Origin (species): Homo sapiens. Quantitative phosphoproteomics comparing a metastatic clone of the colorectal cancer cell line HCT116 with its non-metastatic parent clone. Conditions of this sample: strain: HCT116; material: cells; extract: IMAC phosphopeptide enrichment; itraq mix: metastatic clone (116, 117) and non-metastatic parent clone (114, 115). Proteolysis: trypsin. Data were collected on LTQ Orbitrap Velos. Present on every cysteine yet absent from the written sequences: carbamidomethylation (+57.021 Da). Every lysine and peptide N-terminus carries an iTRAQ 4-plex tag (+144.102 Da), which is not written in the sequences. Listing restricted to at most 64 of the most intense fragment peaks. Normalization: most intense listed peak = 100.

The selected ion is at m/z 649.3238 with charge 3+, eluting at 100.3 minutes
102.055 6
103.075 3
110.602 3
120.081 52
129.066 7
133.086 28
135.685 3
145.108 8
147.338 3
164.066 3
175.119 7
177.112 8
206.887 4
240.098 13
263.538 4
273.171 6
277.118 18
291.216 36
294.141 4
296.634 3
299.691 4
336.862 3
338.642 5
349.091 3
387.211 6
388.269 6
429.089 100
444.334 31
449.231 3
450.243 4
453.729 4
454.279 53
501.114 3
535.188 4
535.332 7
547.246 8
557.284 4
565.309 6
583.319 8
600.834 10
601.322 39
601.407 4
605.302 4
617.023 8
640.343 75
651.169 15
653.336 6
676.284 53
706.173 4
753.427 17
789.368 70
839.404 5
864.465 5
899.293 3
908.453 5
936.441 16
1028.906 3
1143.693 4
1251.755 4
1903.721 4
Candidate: QNCELFEQLGEYK - 0.99
Elemental formula: C80[13C]6H132N20[15N]2O27S
Monoisotopic mass: 1944.9495 Da
Cleavages seen: 11 of 12
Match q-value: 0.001
Protein match: Albumin (ALB, P02768)
Species: Homo sapiens
Order not fixed by the main ion series: E7-Q8
Ion assignments: 102.06 (E immonium) | 120.08 (F immonium) | 145.11 (tag ion) | 273.17 (b1) | 277.12 (internal FE) | 291.22 (y1) | 387.21 (b2) | 454.28 (y2) | 547.25 (b3) | 565.31 (y3-H2O) | 583.32 (y3) | 640.34 (y4) | 676.28 (b4) | 753.43 (y5) | 789.37 (b5) | 864.47 (y6-NH3) | 908.45 (a6) | 936.44 (b6)